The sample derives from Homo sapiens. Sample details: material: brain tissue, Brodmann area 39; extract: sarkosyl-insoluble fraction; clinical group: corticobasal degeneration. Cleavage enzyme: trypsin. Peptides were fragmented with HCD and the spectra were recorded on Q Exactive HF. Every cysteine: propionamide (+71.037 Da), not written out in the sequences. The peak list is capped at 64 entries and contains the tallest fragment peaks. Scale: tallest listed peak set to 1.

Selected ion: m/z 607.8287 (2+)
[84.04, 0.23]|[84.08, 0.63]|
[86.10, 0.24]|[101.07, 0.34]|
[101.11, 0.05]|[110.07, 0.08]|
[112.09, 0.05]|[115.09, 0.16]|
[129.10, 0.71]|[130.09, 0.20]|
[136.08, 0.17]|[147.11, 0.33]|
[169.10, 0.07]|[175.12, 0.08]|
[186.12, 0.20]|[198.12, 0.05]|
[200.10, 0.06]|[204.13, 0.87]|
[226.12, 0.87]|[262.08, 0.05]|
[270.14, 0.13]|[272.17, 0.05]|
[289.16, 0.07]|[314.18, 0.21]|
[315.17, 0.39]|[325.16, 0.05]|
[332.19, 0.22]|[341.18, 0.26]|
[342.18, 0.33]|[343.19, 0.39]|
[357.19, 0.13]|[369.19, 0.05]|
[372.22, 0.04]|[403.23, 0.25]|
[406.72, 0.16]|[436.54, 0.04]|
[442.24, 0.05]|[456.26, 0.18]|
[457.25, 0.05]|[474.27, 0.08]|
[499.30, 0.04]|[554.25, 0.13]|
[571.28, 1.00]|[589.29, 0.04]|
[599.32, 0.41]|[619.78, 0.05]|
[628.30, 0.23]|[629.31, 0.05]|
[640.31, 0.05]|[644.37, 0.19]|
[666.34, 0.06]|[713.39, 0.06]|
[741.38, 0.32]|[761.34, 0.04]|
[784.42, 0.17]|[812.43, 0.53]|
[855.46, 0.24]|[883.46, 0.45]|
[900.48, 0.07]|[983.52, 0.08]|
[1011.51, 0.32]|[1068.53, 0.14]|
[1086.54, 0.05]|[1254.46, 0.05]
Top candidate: RAEVN[Deamidated]GLAAQGK (high)
PTMs: deamidation on N5
Chemical formula: C50H87N17O18
Calculated monoisotopic mass: 1213.6415 Da
Precursor mass error: +1.1 ppm
Source protein: Fructose-bisphosphate aldolase C (ALDOC, P09972)
Order not fixed by the main ion series: R1-E3
Fragment assignments: 571.28 [b5], 204.13 [y2], 129.10 [y1-H2O], 84.08 [Imm-K-NH3], 812.43 [b8], 883.46 [b9], 599.32 [prec-NH3^2], 315.17 [y3-NH3], 101.07 [Imm-Q], 147.11 [y1], 741.38 [b7], 1011.51 [b10], 403.23 [y4], 86.10 [Imm-L/I], 855.46 [a9], 84.04 [Imm-E-H2O], 628.30 [b6], 332.19 [y3], 314.18 [y7-NH3^2], 130.09 [y1-NH3], 186.12 [y2-H2O], 644.37 [y7], 456.26 [b4], 784.42 [a8], 406.72 [b8^2], 1068.53 [b11], 357.19 [b3], 554.25 [b5-NH3], 474.27 [y5], 983.52 [a10], 713.39 [a7], 200.10 [int. AQ], 112.09 [Imm-R-NH3], 101.11 [Imm-K], 457.25 [y5-NH3], 442.24 [b9^2]